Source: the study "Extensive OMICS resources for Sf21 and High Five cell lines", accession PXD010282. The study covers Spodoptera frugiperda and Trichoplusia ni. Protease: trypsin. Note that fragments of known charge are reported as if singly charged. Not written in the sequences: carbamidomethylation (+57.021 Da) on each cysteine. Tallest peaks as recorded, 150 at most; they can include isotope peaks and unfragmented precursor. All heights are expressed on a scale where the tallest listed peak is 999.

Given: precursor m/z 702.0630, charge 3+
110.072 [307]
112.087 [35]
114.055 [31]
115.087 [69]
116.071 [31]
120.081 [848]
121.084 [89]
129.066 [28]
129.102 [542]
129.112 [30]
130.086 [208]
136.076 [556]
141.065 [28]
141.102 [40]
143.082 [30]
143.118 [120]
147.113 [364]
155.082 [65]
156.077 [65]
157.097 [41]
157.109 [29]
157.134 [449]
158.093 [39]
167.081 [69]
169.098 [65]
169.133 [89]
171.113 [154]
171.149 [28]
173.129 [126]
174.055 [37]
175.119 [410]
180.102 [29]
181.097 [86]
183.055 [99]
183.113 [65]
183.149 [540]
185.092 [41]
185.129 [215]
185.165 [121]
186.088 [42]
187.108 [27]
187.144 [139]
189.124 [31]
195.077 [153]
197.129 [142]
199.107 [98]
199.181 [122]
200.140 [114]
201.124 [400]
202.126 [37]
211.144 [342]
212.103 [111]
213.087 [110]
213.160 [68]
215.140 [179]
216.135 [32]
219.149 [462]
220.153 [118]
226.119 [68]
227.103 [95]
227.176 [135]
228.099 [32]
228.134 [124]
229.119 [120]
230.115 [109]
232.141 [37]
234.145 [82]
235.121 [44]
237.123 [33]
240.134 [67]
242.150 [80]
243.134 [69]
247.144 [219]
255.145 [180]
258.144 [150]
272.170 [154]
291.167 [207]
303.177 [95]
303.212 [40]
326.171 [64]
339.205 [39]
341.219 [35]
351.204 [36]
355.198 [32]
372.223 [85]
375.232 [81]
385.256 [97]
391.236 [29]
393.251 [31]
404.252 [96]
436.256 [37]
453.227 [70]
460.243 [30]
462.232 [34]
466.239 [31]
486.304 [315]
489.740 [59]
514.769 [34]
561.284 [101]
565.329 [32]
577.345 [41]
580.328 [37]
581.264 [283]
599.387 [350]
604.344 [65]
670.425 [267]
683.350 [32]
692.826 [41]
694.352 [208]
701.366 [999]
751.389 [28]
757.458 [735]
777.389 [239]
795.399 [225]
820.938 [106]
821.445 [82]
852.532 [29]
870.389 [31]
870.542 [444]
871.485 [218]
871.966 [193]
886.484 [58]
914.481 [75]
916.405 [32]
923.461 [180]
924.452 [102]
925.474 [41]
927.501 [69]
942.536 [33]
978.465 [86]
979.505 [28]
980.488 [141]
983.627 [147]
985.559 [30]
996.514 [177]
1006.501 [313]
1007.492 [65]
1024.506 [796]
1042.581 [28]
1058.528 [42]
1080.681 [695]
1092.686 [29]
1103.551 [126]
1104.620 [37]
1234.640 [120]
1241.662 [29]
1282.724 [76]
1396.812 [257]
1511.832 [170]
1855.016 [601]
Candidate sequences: {"RPPDDITQTPILSAITLPR": "confident"}
PTMs: none; Molecular formula: C93H158N26O29; Calculated monoisotopic mass: 2103.1688 Da; Share of listed intensity explained: 32%; Precursor neutral mass: 2103.167 Da
Fragment assignments: y1 175.119, y2 272.170, y3 385.256, y4 486.304, y5 599.387, y6 670.425, y7 757.458, y8 870.542, y9 983.627, y10 1080.681, b4 466.239, b5 581.264, b6 694.352, b7 795.399, b8 923.461, b8^2 462.232, b9 1024.506, b10^2 561.284, b11 1234.640, y1-H2O 157.109, y1-NH3 158.093, y2-NH3 255.145, y8-H2O 852.532, b7-H2O 777.389, b8-H2O^2 453.227, b9-H2O 1006.501, b10-H2O 1103.551, a1 129.112, a9 996.514, immonium R-NH3 112.087, b8+i 924.452, b9-H2O+i 1007.492